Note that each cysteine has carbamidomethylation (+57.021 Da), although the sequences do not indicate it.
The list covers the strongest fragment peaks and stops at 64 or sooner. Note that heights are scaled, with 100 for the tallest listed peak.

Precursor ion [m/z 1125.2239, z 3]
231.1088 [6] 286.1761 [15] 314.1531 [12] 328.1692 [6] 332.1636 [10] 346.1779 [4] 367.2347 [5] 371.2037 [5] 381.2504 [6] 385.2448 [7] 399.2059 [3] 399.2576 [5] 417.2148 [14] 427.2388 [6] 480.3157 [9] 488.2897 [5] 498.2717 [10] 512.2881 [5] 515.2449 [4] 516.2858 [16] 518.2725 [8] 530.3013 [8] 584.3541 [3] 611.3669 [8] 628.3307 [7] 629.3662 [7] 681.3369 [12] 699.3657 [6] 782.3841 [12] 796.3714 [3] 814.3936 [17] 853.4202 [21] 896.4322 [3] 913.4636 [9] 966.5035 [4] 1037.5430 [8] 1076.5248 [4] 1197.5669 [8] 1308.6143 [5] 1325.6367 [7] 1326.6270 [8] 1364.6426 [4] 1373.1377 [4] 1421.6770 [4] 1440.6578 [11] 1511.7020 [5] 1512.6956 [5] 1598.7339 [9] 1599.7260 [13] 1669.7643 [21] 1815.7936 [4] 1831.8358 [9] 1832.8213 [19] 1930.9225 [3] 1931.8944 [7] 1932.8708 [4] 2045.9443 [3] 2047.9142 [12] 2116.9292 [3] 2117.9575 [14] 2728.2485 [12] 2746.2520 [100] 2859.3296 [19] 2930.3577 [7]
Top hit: VMTLALPTTTNLADVYASADQCAIATYFSHK, probability 99%
Modified residues: only the fixed ones
Chemical formula: C149H233N37O48S2
Mass error: +3.8 ppm
Bonds covered: 19 of 30
Neutral mass: 3372.650 Da
Order not fixed by the main ion series: V1-T3, L4-A5, P7-L12, A13-D14, S29-K31
Peak identities: 1669.7643 -> y15 | 853.4202 -> y7 | 1832.8213 -> y16 | 516.2858 -> b5 | 286.1761 -> TLA internal | 417.2148 -> MTLA internal | 2117.9575 -> y19 | 1599.7260 -> y14 isotope | 782.3841 -> y6 | 681.3369 -> y5 | 2728.2485 -> y25-NH3 | 314.1531 -> b3-H2O | 1440.6578 -> y12 | 498.2717 -> b5-H2O | 332.1636 -> b3 | 1598.7339 -> y14 | 518.2725 -> y4 | 1197.5669 -> y10 | 1037.5430 -> y9 | 1325.6367 -> y11 | 1931.8944 -> y17 | 629.3662 -> b6 | 628.3307 -> PTTTNL internal | 328.1692 -> MTL-H2O internal | 427.2388 -> b4-H2O | 1308.6143 -> y11-NH3 | 371.2037 -> y3 | 399.2576 -> TLAL internal | 1512.6956 -> y13 isotope | 488.2897 -> a5 | 1511.7020 -> y13 | 966.5035 -> y8 | 1364.6426 -> y25-NH3++ | 1373.1377 -> y25++ | 1815.7936 -> y16-NH3 | 346.1779 -> MTL internal | 515.2449 -> PTTTN internal

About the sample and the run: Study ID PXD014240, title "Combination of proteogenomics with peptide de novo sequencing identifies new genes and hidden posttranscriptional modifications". Organism: Sordaria macrospora. Sample conditions: strain: R19027 (wild type); genotype: wild type; genome: PRJNA391581; material: mycelium; time: 7 days; medium: BMM liquid medium; method: trypsin digestion, pH 8. Enzyme used for proteolysis: trypsin.